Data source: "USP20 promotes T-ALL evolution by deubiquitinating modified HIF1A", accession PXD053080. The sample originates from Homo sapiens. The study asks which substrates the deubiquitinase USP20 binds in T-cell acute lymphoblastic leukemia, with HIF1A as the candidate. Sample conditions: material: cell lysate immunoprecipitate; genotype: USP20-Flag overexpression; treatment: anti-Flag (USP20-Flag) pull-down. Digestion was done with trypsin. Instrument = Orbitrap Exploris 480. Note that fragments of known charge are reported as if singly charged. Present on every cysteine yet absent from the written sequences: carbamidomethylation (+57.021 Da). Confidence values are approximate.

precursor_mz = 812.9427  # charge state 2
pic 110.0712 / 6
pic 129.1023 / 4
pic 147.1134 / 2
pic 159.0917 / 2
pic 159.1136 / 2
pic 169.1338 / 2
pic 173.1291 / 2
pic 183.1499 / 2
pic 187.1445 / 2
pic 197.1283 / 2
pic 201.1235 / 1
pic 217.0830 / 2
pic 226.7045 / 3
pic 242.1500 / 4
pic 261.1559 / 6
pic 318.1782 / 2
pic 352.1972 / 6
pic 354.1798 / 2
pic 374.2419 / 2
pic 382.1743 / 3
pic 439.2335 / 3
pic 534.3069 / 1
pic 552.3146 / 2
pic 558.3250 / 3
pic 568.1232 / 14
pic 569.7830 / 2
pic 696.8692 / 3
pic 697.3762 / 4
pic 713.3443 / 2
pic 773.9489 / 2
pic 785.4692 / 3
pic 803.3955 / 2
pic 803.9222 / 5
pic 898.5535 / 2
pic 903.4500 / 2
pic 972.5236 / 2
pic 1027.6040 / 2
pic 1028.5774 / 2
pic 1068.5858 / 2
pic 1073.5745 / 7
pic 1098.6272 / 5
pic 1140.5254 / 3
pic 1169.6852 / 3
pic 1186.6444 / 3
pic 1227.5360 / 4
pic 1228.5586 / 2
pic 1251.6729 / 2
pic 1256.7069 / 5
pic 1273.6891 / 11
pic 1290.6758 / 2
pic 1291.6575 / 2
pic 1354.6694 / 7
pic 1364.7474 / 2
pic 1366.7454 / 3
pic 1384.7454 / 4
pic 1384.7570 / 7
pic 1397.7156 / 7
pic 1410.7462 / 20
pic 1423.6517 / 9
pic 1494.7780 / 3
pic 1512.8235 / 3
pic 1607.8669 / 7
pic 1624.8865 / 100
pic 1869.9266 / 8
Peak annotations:
mz,ion
147.1134,y1+
261.1559,y2+
374.2419,y3+
972.5236,y8+
1073.5745,y9+
1186.6444,y10+
1273.6891,y11+
1410.7462,y12+
352.1972,b3+
439.2335,b4+
552.3146,b5+
569.7830,b10++
1251.6729,b11+
1364.7474,b12+
129.1023,y1-H2O+
696.8692,y12-H2O++
697.3762,y12-NH3++
197.1283,b2-H2O+
534.3069,b5-H2O+
187.1445,a2+
1624.8865,prec+
110.0712,imm H
159.0917,imm W
Call: TLHSLTQWNGLINK
Certainty: confident
Modified residues: none | Elemental formula: C73H117N21O21 | Theoretical neutral mass: 1623.8733 Da | Precursor mass error: -1.5 ppm | Bond coverage: 9 of 13 | Neutral mass: 1623.871 Da | Stretches of unproven order: T1-L2, Q7-G10